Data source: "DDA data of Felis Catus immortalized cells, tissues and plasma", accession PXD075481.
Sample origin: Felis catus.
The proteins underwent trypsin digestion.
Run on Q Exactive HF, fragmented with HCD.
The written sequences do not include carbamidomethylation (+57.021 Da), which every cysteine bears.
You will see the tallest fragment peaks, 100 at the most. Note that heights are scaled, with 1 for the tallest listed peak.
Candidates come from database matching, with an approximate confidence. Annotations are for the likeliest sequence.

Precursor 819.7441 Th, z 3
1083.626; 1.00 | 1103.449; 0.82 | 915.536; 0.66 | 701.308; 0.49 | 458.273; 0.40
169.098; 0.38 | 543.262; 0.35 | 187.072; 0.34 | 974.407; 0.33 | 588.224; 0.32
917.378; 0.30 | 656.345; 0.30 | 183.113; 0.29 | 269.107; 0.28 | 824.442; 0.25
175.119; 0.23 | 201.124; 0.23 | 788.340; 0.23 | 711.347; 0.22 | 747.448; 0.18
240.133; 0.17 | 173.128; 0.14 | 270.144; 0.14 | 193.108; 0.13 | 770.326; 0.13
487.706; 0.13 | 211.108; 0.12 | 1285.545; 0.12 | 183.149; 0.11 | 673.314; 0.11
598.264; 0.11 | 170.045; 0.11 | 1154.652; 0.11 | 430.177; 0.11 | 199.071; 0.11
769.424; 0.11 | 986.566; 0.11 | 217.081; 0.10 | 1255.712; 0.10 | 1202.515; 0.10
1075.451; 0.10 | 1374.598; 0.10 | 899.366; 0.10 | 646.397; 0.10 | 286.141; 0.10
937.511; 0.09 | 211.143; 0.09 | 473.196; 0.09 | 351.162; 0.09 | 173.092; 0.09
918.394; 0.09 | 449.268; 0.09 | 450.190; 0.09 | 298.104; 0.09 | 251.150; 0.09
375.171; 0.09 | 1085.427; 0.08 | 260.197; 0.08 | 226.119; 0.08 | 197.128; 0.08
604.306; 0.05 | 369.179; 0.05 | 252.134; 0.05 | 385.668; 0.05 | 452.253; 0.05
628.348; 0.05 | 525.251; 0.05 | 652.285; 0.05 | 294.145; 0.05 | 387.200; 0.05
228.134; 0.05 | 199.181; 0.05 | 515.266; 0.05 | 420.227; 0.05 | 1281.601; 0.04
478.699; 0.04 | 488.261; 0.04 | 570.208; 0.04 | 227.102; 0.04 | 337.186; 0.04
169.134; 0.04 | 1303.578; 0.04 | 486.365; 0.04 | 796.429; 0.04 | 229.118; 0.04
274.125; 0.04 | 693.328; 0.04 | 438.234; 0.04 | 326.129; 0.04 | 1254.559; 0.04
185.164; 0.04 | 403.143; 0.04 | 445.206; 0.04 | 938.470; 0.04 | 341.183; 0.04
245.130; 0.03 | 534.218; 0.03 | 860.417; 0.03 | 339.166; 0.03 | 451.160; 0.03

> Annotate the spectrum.
169.098	int(AP)
173.092	int(TA)
173.128	int(IS-CO)
183.113	int(IS-H2O)
187.072	int(EG)
199.071	int(SE-H2O)
201.124	int(IS)
217.081	int(SE)
229.118	int(DI)
240.133	int(APA)
252.134	int(TAP-H2O)
260.197	y2
269.107	b2
270.144	int(TAP)
274.125	int(CL)
286.141	int(GEV)
326.129	b3
337.186	int(APAP)
341.183	int(TAPA)
351.162	b6^2
375.171	int(TCL)
385.668	b7-H2O^2
430.177	int(PATC)
438.234	int(PAPAT)
449.268	y8-H2O^2
450.190	b8-H2O^2
458.273	y8^2
473.196	b4
478.699	b9-H2O^2
486.365	y4
487.706	b9^2
543.262	int(PATCL)
570.208	b5-H2O
588.224	b5
598.264	int(PAPATC)
646.397	y5
652.285	b12^2
656.345	int(PATCLI)
673.314	a6
701.308	b6
747.448	y6
770.326	b7-H2O
788.340	b7
899.366	b8-H2O
915.536	y8
917.378	b8
974.407	b9
986.566	y9
1075.451	a10
1083.626	y10
1085.427	b10-H2O
1103.449	b10
1154.652	y11
1202.515	b11
1255.712	y12
1285.545	b12-H2O
1303.578	b12
1374.598	b13

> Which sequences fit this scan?
HMGFDISEGEVTAPAPATCLILK
Confidence in the match: near certain

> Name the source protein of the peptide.
Phospholysine phosphohistidine inorganic pyrophosphate phosphatase (LHPP, A0ABI7WQA4), residues 70 to 92.